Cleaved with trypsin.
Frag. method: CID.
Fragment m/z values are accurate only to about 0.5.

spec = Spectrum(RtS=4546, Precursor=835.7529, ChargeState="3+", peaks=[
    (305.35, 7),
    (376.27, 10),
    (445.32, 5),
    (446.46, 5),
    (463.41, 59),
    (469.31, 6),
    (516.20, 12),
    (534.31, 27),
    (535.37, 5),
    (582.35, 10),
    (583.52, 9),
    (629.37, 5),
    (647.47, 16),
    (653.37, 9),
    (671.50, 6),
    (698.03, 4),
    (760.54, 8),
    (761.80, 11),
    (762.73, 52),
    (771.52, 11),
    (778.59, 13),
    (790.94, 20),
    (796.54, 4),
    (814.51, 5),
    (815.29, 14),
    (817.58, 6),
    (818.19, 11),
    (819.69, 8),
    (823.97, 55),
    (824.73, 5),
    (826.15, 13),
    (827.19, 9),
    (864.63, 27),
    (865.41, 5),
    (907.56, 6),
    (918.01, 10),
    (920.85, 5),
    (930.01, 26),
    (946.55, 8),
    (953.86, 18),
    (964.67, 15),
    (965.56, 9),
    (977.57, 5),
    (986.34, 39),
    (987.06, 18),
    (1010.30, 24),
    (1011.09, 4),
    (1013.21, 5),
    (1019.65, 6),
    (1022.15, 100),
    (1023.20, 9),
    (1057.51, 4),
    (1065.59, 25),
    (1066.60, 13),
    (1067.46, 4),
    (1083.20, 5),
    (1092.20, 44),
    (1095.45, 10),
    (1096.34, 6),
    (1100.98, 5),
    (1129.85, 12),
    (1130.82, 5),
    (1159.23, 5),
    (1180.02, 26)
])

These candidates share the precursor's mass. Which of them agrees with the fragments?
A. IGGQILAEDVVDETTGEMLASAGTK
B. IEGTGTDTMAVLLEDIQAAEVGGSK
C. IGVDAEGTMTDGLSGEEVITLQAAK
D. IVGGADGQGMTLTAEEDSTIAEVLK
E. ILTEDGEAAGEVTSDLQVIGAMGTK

A (IGGQILAEDVVDETTGEMLASAGTK). Compare the matched b and y ions: 14 for A, 2 for B, 0 for C, 3 for D and 2 for E.

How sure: 99%
Interpreted peaks:
y3	305.35
y4	376.27
y5	463.41
y6	534.31
y7	647.47
y8	778.59
y9	907.56
y10	964.67
b5	469.31
b6	582.35
b7	653.37
b15 2+	771.52
b17 2+	864.63
b18 2+	930.01
b19 2+	986.34
b20 2+	1022.15
b23 2+	1129.85
y5-H2O	445.32
y8-H2O	760.54
y10-H2O	946.55
y20-H2O 2+	1010.30
y23-H2O 2+	1159.23
b15-H2O 2+	762.73
b19-H2O 2+	977.57
b20-H2O 2+	1013.21
b22-H2O 2+	1092.20
y11 or b21 2+	1065.59
y6 isotope	535.37
y10 isotope	965.56